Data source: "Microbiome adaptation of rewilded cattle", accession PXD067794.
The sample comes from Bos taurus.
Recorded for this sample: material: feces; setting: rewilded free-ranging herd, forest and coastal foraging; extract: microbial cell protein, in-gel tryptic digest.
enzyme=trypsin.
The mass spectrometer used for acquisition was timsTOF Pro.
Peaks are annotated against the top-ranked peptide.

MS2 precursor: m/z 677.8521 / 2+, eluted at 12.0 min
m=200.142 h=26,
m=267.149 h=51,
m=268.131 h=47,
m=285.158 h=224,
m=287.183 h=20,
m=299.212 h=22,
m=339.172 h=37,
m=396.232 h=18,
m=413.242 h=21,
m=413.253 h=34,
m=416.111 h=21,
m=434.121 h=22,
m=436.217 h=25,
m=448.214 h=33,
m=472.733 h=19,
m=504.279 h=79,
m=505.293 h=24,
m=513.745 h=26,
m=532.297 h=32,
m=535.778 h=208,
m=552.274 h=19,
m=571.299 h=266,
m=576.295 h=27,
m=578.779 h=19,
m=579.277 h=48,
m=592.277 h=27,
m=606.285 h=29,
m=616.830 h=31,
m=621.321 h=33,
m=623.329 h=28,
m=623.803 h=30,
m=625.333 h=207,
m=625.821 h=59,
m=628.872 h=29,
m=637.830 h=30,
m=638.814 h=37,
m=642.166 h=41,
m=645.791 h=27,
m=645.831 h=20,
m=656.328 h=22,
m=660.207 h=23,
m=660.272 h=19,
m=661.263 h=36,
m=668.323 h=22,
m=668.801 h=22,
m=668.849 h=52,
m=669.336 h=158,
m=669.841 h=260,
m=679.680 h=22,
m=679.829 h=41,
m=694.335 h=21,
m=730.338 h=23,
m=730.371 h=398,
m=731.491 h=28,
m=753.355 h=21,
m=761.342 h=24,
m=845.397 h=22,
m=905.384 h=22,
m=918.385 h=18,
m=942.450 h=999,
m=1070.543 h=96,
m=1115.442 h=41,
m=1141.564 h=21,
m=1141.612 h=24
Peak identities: 504.279 is y4+, 730.371 is y6+, 845.397 is y7+, 942.450 is y8+, 1070.543 is y9+, 535.778 is y9++, 1141.564 is y10+, 571.299 is y10++, 285.158 is b3+, 413.253 is b4+, 625.333 is b6+, 267.149 is b3-H2O+, 268.131 is b3-NH3+, 396.232 is b4-NH3+, 668.849 is precursor-H2O++, 669.336 is precursor-NH3++
Best hit: NVAKPDPEVTER
Conf.: confident, 99%
Modified residues: none | Monoisotopic mass: 1353.6888 Da | Mass error: +0.6 ppm | Bond coverage: 6 of 11 | From protein: Hemopexin (HPX, Q3SZV7) | Protein's organism: Bos taurus | Specificity: one end was not made by the enzyme